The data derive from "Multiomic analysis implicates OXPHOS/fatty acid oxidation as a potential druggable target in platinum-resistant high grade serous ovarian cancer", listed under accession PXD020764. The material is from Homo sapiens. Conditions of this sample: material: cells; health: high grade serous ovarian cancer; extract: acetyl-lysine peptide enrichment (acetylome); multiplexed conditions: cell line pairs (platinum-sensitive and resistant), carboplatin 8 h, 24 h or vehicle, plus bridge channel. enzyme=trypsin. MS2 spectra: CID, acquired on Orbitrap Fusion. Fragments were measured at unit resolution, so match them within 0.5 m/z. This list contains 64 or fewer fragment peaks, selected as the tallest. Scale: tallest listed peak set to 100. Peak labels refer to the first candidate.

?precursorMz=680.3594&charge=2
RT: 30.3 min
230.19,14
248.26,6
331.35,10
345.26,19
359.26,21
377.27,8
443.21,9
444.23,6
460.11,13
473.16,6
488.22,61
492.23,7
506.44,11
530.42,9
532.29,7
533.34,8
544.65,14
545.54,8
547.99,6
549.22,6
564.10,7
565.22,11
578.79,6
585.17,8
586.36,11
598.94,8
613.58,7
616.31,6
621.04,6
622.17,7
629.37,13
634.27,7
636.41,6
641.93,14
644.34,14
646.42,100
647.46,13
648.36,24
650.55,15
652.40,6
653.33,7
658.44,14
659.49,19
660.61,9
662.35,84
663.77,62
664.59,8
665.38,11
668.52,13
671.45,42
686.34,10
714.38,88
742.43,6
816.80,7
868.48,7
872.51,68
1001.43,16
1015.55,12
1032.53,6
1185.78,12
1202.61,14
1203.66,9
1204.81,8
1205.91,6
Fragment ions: 345.26 y2, 646.42 y5, 872.51 y7, 1001.43 y8, 359.26 b1, 488.22 b2, 714.38 b4, 868.48 b6, 1015.55 b7, 1185.78 b8, 532.29 y4-NH3, 629.37 y5-NH3, 331.35 a1, 671.45 precursor-H2O++, 647.46 y5 iso1
Assignment: (+229.16)-EEPEPGFK(+42.01)R
Chance of being right: 99%
Modified residues: a TMT 6/10/11-plex tag on the N-terminus and acetylation on K8; Molecular formula: C58[13C]4H95N14[15N]O19; Cleavages seen: 6 of 8; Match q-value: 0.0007; Organism: Homo sapiens